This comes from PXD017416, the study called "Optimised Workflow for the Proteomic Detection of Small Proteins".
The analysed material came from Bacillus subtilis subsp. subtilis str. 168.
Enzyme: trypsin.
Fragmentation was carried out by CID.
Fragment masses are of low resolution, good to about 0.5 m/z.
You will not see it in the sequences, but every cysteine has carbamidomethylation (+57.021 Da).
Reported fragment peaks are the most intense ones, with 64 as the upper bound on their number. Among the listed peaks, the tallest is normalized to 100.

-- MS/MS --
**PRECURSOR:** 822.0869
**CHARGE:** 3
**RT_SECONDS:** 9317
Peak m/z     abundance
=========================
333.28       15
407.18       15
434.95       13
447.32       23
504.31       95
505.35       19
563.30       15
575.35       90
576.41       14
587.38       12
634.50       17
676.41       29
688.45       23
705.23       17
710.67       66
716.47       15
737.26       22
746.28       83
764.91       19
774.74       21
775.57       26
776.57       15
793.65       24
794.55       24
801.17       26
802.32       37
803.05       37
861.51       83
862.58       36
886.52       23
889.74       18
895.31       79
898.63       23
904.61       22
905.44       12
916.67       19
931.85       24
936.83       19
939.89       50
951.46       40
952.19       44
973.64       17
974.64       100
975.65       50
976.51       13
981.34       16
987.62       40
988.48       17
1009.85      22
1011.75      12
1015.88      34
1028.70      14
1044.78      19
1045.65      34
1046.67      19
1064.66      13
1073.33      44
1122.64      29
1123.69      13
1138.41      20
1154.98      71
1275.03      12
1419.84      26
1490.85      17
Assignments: y2+ +WK = 333.28 | y3+ +N = 447.32 | y4+ +G = 504.31 | y5+ +A = 575.35 | y6+ +L = 688.45 | y7+ +S = 775.57 | y8+ +E = 904.61 | y10+ +FA = 1122.64 | y13+ +PTV = 1419.84 | y13++ = 710.67 | y14+ +A = 1490.85 | y14++ = 746.28 | y15++ +I = 802.32 | y17++ +NA = 895.31 | y18++ +L = 951.46 | y19++ +Q = 1015.88 | y20++ +D = 1073.33 | y21++ +Y = 1154.98 | b4+ = 563.30 | b5+ +L = 676.41 | b7+ +NA = 861.51 | b8+ +I = 974.64 | b9+ +A = 1045.65 | b18++ = 981.34 | b19++ +G = 1009.85 | y15-H2O++ = 793.65 | b9-NH3+ = 1028.70 | y4+ isotope = 505.35 | y5+ isotope = 576.41 | y7+ isotope = 776.57 | b7+ isotope = 862.58 | y8+ isotope = 905.44 | b9+ isotope = 1046.67 | y10+ isotope = 1123.69
Best candidate: [Carbamyl]-IYDQLNAIAPTVFAESLAGNWK, 0.80
Precursor neutral mass: 2463.239 Da